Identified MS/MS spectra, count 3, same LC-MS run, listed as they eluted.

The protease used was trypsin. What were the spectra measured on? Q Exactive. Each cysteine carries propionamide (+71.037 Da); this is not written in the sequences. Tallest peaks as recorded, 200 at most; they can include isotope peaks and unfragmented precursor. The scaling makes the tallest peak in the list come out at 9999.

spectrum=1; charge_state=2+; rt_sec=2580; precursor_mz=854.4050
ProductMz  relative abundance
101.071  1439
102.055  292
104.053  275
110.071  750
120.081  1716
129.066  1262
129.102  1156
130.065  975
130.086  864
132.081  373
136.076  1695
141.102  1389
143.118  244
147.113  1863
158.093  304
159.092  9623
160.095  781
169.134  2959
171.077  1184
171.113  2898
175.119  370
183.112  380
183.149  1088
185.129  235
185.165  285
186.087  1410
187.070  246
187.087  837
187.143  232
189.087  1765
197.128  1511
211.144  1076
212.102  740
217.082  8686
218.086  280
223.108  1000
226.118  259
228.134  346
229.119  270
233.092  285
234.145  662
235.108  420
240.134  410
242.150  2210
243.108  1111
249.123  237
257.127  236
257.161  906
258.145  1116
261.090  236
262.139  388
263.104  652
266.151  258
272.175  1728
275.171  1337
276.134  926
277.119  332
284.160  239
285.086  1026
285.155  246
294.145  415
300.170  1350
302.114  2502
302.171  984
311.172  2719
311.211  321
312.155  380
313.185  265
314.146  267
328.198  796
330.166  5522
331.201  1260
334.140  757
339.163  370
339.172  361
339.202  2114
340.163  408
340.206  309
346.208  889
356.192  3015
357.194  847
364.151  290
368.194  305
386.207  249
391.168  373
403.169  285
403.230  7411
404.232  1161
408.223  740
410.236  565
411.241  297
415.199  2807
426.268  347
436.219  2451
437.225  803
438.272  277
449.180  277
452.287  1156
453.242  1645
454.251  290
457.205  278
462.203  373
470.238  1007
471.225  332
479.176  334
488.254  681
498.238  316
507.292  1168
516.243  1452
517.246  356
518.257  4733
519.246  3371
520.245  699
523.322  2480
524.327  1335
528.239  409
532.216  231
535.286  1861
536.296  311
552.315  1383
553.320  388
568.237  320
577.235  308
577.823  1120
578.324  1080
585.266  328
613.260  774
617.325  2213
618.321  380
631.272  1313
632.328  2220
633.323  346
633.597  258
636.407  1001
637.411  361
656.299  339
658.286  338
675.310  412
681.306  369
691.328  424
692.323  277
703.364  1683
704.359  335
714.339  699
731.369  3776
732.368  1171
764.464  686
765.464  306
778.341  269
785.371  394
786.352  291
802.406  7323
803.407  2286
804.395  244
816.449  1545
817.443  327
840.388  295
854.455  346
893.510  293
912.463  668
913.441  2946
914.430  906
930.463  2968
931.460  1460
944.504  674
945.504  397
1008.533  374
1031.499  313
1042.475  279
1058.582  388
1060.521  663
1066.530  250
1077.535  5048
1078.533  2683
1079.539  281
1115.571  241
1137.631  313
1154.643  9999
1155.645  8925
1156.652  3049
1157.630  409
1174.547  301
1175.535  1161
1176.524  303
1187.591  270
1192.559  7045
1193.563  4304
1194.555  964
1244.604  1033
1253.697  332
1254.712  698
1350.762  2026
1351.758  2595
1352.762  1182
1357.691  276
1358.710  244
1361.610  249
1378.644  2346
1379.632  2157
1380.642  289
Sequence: TDLWDFQANVDGAQK
ID confidence: 0.99
Alternative assignments: nothing close
Molecular formula: C75H110N20O26
Calculated monoisotopic mass: 1706.7900 Da
Explained intensity: 50%
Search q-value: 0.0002
Fragment matches: 159.092 (imm W), 217.082 (b2), 403.230 (y4), 802.406 (y8), 1192.559 (y11), 330.166 (b3), 1077.535 (y10), 518.257 (y5), 1193.563 (y11 isotope), 731.369 (y7), 930.463 (y9), 913.441 (y9-NH3), 415.199 (internal-DLW), 1078.533 (y10 isotope), 302.114 (internal-WD), 1378.644 (y12), 803.407 (y8 isotope), 617.325 (y6), 147.113 (y1), 189.087 (a2), 272.175 (internal-LW-CO), 120.081 (imm F), 931.460 (y9 isotope), 516.243 (b4), 101.071 (imm Q), 186.087 (internal-AN), 300.170 (internal-LW), 275.171 (y2), 631.272 (b5), 129.066 (internal-GA), 732.368 (y7 isotope), 404.232 (y4 isotope), 1175.535 (y11-NH3), 129.102 (y1-H2O), 258.145 (y2-NH3), 302.171 (a3), 276.134 (internal-FQ), 257.161 (y2-H2O), 346.208 (y3), 130.086 (y1-NH3), 328.198 (y3-H2O), 160.095 (imm W isotope), 613.260 (b5-H2O), 714.339 (y7-NH3), 488.254 (a4), 263.104 (internal-DF), 235.108 (internal-DF-CO), 785.371 (y8-NH3), 312.155 (b3-H2O), 681.306 (y12-NH3 2+), 517.246 (b4 isotope), 498.238 (b4-H2O), 158.093 (internal-AN-CO), 1174.547 (y11-H2O), 1079.539 (y10 2nd isotope), 218.086 (b2 isotope), 449.180 (internal-WDF), 229.119 (internal-DL), 778.341 (b6), 314.146 (internal-QAN), 386.207 (y4-NH3), 1361.610 (y12-NH3), 285.155 (internal-ANV)
Likely co-fragmented peptide: LGANPVPLQLAIGAEDK, charge 2, m/z 853.48; its peaks: 171.113 (b2), 242.150 (b3), 262.139 (y2), 356.192 (b4), 552.315 (b6), 632.328 (y6), 703.364 (y7), 816.449 (y8), 944.504 (y9), 1154.643 (y11), 1350.762 (y13)

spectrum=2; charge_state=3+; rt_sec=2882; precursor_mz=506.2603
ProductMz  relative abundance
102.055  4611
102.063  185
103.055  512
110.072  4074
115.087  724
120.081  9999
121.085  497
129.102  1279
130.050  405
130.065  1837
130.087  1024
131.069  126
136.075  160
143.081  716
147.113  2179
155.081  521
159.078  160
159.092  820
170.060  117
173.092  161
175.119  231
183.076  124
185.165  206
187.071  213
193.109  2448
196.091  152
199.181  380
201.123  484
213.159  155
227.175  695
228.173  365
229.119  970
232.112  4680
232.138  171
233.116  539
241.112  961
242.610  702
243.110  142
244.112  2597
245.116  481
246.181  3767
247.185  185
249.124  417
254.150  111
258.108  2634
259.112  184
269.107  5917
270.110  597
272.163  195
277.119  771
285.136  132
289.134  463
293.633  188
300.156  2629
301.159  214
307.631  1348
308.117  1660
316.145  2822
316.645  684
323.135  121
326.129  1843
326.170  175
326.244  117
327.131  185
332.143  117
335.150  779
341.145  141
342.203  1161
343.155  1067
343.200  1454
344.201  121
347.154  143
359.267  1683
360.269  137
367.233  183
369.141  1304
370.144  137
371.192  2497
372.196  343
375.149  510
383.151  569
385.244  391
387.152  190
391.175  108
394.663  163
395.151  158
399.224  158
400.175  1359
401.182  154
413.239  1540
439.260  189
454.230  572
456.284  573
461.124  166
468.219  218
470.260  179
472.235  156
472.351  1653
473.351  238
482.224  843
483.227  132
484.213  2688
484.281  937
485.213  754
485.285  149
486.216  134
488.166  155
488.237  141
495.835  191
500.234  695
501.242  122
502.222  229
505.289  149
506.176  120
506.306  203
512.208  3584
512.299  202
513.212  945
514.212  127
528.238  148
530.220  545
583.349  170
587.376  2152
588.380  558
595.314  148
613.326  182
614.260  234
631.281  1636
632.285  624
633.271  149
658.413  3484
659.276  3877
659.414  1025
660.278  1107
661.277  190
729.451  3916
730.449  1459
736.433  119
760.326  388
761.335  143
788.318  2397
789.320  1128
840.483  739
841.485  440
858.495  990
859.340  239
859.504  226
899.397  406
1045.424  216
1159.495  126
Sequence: HMGWFEAADLIVK
ID confidence: 0.99
Alternative assignments: nothing close
Molecular formula: C71H105N17O18S
Calculated monoisotopic mass: 1515.7544 Da
Explained intensity: 71%
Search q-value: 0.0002
Fragment matches: 120.081 (imm F), 269.107 (b2), 102.055 (imm E), 110.072 (imm H), 729.451 (y7), 659.276 (b5), 246.181 (y2), 512.208 (b4), 658.413 (y6), 484.213 (a4), 258.108 (internal-AAD), 300.156 (internal-ADL), 371.192 (internal-AADL), 788.318 (b6), 147.113 (y1), 587.376 (y5), 326.129 (b3), 359.267 (y3), 308.117 (b3-H2O), 472.351 (y4), 631.281 (a5), 413.239 (internal-ADLI), 730.449 (y7 isotope), 129.102 (y1-H2O), 342.203 (internal-DLI), 789.320 (b6 isotope), 660.278 (b5 isotope), 659.414 (y6 isotope), 130.087 (y1-NH3), 858.495 (y8), 229.119 (internal-DL), 241.112 (a2), 513.212 (b4 isotope), 159.092 (imm W), 277.119 (internal-FE), 485.213 (a4 isotope), 840.483 (y8-H2O), 115.087 (internal-AA-CO), 143.081 (internal-AA), 227.175 (internal-LI), 632.285 (a5 isotope), 270.110 (b2 isotope), 588.380 (y5 isotope), 375.149 (internal-MGW), 121.085 (imm F isotope), 201.123 (internal-DL-CO), 841.485 (y8-H2O isotope), 249.124 (internal-FE-CO), 760.326 (a6), 199.181 (internal-LI-CO), 228.173 (y2-H2O), 372.196 (internal-AADL isotope), 473.351 (y4 isotope), 859.504 (y8 isotope), 1045.424 (b9), 301.159 (internal-ADL isotope), 187.071 (internal-AD), 185.165 (internal-IV-CO), 387.152 (internal-EAAD), 661.277 (b5 2nd isotope), 247.185 (y2 isotope), 327.131 (b3 isotope), 259.112 (internal-AAD isotope), 394.663 (b6 2+), 159.078 (internal-AD-CO), 213.159 (internal-IV), 761.335 (a6 isotope), 360.269 (y3 isotope), 486.216 (a4 2nd isotope), 514.212 (b4 2nd isotope), 326.244 (internal-LIV), 391.175 (internal-GWF)

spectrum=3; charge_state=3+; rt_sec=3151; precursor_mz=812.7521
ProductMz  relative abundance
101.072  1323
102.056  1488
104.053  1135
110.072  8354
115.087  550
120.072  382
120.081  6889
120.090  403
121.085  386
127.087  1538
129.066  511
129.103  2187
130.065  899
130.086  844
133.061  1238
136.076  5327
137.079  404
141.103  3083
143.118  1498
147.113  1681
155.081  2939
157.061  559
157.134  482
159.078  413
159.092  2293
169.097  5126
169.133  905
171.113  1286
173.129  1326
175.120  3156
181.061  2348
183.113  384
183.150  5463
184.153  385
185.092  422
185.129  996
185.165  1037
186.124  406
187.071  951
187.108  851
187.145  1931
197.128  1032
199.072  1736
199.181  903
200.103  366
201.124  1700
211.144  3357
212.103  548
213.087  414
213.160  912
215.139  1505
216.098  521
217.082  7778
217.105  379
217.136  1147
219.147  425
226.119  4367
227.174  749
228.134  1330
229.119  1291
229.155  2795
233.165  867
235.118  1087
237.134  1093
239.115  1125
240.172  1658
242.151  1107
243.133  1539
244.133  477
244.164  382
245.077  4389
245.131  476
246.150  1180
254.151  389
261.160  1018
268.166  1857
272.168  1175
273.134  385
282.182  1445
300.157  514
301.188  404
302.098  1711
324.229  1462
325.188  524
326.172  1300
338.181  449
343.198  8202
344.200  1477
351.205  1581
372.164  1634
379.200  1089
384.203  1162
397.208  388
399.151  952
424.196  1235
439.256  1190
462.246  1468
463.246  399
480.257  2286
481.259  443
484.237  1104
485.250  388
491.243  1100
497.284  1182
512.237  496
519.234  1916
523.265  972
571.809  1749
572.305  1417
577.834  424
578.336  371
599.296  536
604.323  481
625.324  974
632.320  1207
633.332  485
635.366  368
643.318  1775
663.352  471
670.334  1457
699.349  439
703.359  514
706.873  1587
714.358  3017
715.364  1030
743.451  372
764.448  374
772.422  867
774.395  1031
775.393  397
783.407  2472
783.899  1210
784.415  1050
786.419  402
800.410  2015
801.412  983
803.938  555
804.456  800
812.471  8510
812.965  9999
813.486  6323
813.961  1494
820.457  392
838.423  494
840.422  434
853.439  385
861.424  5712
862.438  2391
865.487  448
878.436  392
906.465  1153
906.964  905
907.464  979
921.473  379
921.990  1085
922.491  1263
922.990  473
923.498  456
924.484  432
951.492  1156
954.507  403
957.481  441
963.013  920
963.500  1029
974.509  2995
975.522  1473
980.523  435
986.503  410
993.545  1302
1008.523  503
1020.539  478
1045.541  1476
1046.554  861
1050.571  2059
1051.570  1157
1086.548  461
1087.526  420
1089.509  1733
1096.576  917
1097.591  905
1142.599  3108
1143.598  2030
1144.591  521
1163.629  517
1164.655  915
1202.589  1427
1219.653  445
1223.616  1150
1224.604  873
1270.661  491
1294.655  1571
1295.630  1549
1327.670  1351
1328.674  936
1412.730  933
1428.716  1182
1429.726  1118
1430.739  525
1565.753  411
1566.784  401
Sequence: DEGPILFVHTGGAPALFAYHPQV
ID confidence: 0.99
Alternative assignments: nothing close
Molecular formula: C115H166N28O31
Calculated monoisotopic mass: 2435.2274 Da
Explained intensity: 54%
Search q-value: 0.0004
Fragment matches: 110.072 (imm H), 343.198 (y3), 217.082 (a2), 120.081 (imm F), 861.424 (y7), 183.150 (internal-PI-CO), 136.076 (imm Y), 169.097 (internal-AP), 245.077 (b2), 226.119 (internal-PQ), 211.144 (internal-PI), 1142.599 (y10), 141.103 (internal-AP-CO), 714.358 (y6), 974.509 (y8), 155.081 (internal-GP), 783.407 (y15 2+), 480.257 (y4), 1143.598 (y10 isotope), 519.234 (internal-FAYH), 268.166 (internal-GPI), 643.318 (y5), 571.809 (y10 2+), 302.098 (b3), 372.164 (internal-AYH), 1294.655 (b13), 127.087 (internal-GP-CO), 102.056 (imm E), 344.200 (y3 isotope), 1045.541 (y9), 462.246 (y4-H2O), 324.229 (internal-PIL), 282.182 (internal-PAL), 572.305 (y10 2+ isotope), 1327.670 (y13), 228.134 (y2-H2O), 101.072 (imm Q), 326.172 (y3-NH3), 229.119 (y2-NH3), 497.284 (internal-LFVH), 1428.716 (y14), 384.203 (internal-FVH), 906.465 (y17 2+), 1223.616 (b12), 239.115 (internal-HT), 1429.726 (y14 isotope), 484.237 (a5), 237.134 (internal-VH), 235.118 (internal-HP), 774.395 (y15-H2O 2+), 715.364 (y6 isotope), 261.160 (internal-LF), 185.129 (internal-AL), 907.464 (y17 2+ 2nd isotope), 625.324 (b6), 399.151 (b4), 187.071 (internal-EG), 1328.674 (y13 isotope), 963.013 (y18 2+), 1096.576 (y21 2+), 906.964 (y17 2+ isotope), 199.181 (internal-IL-CO), 233.165 (internal-LF-CO), 1046.554 (y9 isotope), 227.174 (internal-IL), 1430.739 (y14 2nd isotope), 325.188 (y3-H2O), 216.098 (internal-TGG), 1144.591 (y10 2nd isotope), 129.066 (internal-GA), 1008.523 (b9), 512.237 (b5), 1270.661 (y12), 157.134 (internal-AL-CO), 663.352 (internal-PALFAY), 338.181 (internal-VHT), 481.259 (y4 isotope), 957.481 (y8-NH3), 980.523 (a9), 159.078 (internal-TG), 137.079 (imm Y isotope), 954.507 (y18-NH3 2+), 463.246 (y4-H2O isotope), 485.250 (internal-FVHT), 397.208 (internal-EGPI), 121.085 (imm F isotope), 853.439 (b8-H2O), 184.153 (internal-PI-CO isotope)